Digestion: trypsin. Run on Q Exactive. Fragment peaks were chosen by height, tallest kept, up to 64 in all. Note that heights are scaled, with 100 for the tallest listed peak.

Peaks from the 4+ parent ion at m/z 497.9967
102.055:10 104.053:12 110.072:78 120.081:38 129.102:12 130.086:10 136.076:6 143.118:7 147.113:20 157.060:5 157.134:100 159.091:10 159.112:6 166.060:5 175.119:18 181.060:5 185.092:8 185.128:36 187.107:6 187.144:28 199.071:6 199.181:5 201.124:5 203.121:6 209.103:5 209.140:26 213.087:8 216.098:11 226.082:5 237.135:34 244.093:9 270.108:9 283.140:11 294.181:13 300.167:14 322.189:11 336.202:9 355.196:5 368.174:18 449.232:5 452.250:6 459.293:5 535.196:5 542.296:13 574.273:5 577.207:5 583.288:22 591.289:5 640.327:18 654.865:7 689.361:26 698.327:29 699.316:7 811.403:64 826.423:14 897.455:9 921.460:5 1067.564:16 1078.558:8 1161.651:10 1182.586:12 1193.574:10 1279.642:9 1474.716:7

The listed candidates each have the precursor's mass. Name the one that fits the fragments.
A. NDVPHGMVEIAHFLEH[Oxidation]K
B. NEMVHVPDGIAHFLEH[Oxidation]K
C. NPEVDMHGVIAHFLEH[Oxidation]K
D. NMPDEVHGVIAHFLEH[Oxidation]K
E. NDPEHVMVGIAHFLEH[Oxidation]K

The peptide is NEMVHVPDGIAHFLEH[Oxidation]K (B). Tally of matched b and y ions: 7 for A, 12 for B, 7 for C, 7 for D and 8 for E.

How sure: 0.90
Marked peaks: Imm-E 102.06, Imm-M 104.05, Imm-H 110.07, Imm-F 120.08, y1-H2O 129.10, y1-NH3 130.09, y1 147.11, a2 216.10, b2-H2O 226.08, b2 244.09, internal-PDG 270.11, y2-NH3 283.14, y2 300.17, internal-IAH 322.19, internal-VHV 336.20, internal-MVH 368.17, y7^2 449.23, y4 542.30, y10-NH3^2 583.29, internal-PDGIAH 591.29, y11^2 640.33, y5 689.36, y6 826.42, y7 897.46, y9 1067.56, y10 1182.59, y11 1279.64